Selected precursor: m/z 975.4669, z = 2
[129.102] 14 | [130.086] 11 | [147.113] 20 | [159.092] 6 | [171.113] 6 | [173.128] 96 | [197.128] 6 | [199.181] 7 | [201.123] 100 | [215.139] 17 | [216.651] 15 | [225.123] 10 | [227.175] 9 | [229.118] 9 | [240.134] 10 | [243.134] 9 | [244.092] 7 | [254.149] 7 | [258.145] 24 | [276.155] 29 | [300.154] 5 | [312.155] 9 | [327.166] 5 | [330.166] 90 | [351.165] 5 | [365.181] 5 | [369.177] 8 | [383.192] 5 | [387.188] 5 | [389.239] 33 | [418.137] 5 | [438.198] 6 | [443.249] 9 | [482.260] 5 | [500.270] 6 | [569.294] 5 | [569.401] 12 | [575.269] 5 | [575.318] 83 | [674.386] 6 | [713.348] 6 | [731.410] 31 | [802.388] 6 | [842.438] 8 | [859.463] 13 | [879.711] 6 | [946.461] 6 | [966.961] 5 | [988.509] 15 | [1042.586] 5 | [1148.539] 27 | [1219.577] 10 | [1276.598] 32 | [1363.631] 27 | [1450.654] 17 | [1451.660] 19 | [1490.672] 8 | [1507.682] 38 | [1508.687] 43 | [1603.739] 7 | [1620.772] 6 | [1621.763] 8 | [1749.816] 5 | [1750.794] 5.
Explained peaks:
y1+ +K	147.11
y2+ +E	276.16
y3+ +L	389.24
y4+ +W	575.32
y5+ +V	674.39
y6+ +G	731.41
y7+ +Q	859.46
y8+ +E	988.51
y9+ +C[Carbamidomethyl]	1148.54
y10+ +A	1219.58
y11+ +G	1276.60
y12+ +S	1363.63
y13+ +S	1450.65
y14+ +G	1507.68
y15+ +L	1620.77
y16+ +E	1749.82
b2+ +TV	201.12
b3+ +E	330.17
b4+ +L	443.25
b5+ +G	500.27
b9+	802.39
y1-H2O+	129.10
y1-NH3+	130.09
y2-H2O+	258.15
y7-NH3+	842.44
y15-NH3+	1603.74
b3-H2O+	312.16
b5-H2O+	482.26
b6-H2O+	569.29
b8-H2O+	713.35
a2+	173.13
parent-NH3++	966.96
int. LG	171.11
int. EL-CO	215.14
int. EL-H2O	225.12
int. VE	229.12
int. EL	243.13
int. ELG	300.15
int. ELGS	387.19
int. C[Carbamidomethyl]EQ	418.14
immonium W	159.09
y13+ isotope	1451.66
y14+ isotope	1508.69
y15+ isotope	1621.76
Rank 1: TVELGSSGAC[Carbamidomethyl]EQGVWLEK, high
Formula: C83H132N22O30S
Monoisotopic mass: 1948.9200 Da
Explained intensity: 87%
Taxon: Phaffia rhodozyma
Precursor neutral mass: 1948.919 Da
Stretches of unproven order: T1-V2

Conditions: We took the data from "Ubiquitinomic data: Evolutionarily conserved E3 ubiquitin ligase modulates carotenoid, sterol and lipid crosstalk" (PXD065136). The biological source of the sample is Phaffia rhodozyma. Protease: trypsin. The instrument was Q Exactive HF-X, and the fragmentation method was HCD.